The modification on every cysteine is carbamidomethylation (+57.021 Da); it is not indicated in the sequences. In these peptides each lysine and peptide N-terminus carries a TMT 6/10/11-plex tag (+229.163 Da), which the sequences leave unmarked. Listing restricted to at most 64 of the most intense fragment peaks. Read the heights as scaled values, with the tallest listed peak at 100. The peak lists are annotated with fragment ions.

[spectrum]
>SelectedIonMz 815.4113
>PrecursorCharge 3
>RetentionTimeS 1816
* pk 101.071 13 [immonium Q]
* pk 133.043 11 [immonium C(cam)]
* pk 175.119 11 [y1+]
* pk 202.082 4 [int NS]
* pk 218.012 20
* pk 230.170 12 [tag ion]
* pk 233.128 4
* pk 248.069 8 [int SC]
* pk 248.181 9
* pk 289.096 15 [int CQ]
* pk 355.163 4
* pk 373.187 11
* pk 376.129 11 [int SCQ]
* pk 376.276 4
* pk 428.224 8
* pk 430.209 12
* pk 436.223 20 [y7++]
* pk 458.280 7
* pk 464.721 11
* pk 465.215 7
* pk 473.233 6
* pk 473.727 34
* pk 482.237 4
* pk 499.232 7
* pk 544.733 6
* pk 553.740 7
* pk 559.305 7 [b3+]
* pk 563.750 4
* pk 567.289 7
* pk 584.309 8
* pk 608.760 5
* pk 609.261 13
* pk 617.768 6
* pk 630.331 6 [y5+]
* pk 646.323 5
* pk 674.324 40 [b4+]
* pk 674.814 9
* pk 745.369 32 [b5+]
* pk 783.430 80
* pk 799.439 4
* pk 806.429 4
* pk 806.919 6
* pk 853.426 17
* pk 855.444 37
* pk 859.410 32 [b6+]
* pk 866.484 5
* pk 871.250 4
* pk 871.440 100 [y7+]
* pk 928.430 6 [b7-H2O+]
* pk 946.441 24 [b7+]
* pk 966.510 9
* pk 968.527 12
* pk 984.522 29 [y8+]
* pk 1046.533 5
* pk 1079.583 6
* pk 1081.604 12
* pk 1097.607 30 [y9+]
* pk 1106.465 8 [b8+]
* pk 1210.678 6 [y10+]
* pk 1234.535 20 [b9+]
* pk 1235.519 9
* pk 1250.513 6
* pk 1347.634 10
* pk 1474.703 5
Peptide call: NTNDANSCQIIIP(+15.99)QNQVNR
Estimated confidence: leaning
Next best: n/a
Precursor neutral mass: 2443.212 Da

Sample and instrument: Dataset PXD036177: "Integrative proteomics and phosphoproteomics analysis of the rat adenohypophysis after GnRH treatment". Organism of origin: Rattus norvegicus. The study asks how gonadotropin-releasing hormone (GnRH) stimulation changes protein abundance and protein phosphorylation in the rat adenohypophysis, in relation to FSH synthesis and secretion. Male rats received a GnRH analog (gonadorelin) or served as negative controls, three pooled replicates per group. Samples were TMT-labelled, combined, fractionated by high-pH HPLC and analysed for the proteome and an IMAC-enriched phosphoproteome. Recorded for this sample: material: adenohypophysis; multiplexed conditions: negative control and GnRH (gonadorelin) treated. Peptides were generated by digestion with trypsin. Data were collected with HCD fragmentation on Q Exactive HF.